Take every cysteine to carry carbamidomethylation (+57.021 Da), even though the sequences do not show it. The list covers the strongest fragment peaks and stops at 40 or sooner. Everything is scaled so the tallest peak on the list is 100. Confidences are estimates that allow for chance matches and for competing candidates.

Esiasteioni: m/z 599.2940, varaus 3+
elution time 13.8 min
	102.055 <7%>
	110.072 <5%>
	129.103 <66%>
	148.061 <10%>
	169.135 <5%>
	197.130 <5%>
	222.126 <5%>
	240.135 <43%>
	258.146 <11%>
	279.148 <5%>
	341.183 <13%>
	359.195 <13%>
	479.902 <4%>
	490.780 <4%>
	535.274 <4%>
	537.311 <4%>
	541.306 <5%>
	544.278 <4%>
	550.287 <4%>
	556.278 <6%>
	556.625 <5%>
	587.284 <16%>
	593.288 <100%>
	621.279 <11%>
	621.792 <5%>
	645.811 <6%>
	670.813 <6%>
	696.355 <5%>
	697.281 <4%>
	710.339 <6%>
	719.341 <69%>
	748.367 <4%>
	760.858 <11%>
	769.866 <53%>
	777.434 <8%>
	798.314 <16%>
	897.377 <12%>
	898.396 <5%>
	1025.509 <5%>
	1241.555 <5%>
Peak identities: 102.055 -> a1+, 148.061 -> y1+, 169.135 -> int. PV-CO, 197.130 -> int. PV, 240.135 -> b2-H2O+, 258.146 -> b2+, 341.183 -> b3-H2O+, 359.195 -> b3+, 490.780 -> b9-H2O++, 556.278 -> y14+++, 593.288 -> p-H2O+++, 621.279 -> y10++, 670.813 -> y11++, 710.339 -> y12-H2O++, 719.341 -> y12++, 760.858 -> y13-H2O++, 769.866 -> y13++, 798.314 -> y6+, 897.377 -> y7+, 1241.555 -> y10+
Proposed sequence: EKTPVSEKVTKCCTE
Conf.: firm
PTMs: only the fixed ones
Calculated monoisotopic mass: 1794.8492 Da
Precursor mass error: +6.1 ppm
Intensity explained: 71%
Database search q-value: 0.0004
Taxon: Bos taurus
Order not shown by the fragments: S6-K8, T10-T14

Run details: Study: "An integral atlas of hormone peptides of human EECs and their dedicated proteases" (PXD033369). Taxon: Homo sapiens. The peptides were not produced by a protease digestion step. Measurements were performed with Orbitrap Exploris 480 as the instrument.